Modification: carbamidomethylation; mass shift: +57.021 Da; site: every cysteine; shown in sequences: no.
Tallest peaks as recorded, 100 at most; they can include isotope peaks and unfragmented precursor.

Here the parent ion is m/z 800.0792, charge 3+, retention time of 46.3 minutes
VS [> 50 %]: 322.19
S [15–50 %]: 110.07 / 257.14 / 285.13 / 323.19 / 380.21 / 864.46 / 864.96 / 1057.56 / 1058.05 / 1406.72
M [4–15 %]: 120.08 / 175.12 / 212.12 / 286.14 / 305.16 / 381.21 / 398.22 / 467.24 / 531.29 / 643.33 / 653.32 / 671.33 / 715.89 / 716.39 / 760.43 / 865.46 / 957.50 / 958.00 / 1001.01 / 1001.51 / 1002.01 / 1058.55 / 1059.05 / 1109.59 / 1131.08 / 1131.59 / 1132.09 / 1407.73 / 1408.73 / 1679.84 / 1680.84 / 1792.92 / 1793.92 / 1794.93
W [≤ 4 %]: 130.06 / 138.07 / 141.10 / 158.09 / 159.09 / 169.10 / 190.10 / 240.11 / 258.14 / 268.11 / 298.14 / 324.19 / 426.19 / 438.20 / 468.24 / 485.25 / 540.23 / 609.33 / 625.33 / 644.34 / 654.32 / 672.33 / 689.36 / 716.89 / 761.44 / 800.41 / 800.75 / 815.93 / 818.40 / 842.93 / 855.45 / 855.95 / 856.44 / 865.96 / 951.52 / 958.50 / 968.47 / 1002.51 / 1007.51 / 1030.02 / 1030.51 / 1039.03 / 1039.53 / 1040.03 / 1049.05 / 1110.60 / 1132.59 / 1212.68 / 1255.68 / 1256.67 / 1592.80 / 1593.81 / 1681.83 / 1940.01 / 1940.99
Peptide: HFLSWPAEGTPASTRPLLDFR (prob. 99%)
Modified residues: none
Elemental formula: C111H164N30O30
Monoisotopic mass: 2397.2230 Da
Protein: Receptor-type tyrosine-protein phosphatase-like N (PTPRN, Q16849)
Protein positions: 871-891
Protein's organism: Homo sapiens
Precursor neutral mass: 2397.216 Da
What each peak is:
mz,ion
110.07,H immonium
120.08,F immonium
141.10,PA-CO internal
158.09,y_1-NH3+
159.09,W immonium
169.10,PA internal
175.12,y_1+
257.14,a_2+
258.14,a_2+ isotope
285.13,b_2+
286.14,b_2+ isotope
298.14,PAE internal
305.16,y_2-NH3+
322.19,y_2+
323.19,y_2+ isotope
324.19,y_2+ 2nd isotope
380.21,b_3-H2O+
381.21,b_3-H2O+ isotope
398.22,b_3+
467.24,b_4-H2O+
468.24,b_4-H2O+ isotope
485.25,b_4+
643.33,a_5+
644.34,a_5+ isotope
653.32,b_5-H2O+
654.32,b_5-H2O+ isotope
671.33,b_5+
672.33,b_5+ isotope
715.89,y_13++
716.39,y_13++ isotope
716.89,y_13++ 2nd isotope
760.43,y_6+
761.44,y_6+ isotope
815.93,y_15++
855.45,y_16-H2O++
855.95,y_16-NH3++
856.44,y_16-NH3++ isotope
864.46,y_16++
864.96,y_16++ isotope
865.46,y_16++ 2nd isotope
865.96,y_16++ 3rd isotope
957.50,y_17++
958.00,y_17++ isotope
958.50,y_17++ 2nd isotope
1001.01,y_18++
1001.51,y_18++ isotope
1002.01,y_18++ 2nd isotope
1002.51,y_18++ 3rd isotope
1030.02,b_19-H2O++
1030.51,b_19-NH3++
1039.03,b_19++
1039.53,b_19++ isotope
1040.03,b_19++ 2nd isotope
1057.56,y_19++
1058.05,y_19++ isotope
1058.55,y_19++ 2nd isotope
1059.05,y_19++ 3rd isotope
1131.08,y_20++
1131.59,y_20++ isotope
1132.09,y_20++ 2nd isotope
1132.59,y_20++ 3rd isotope
1255.68,y_11-NH3+

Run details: Origin (species): Homo sapiens. Fragmented using HCD.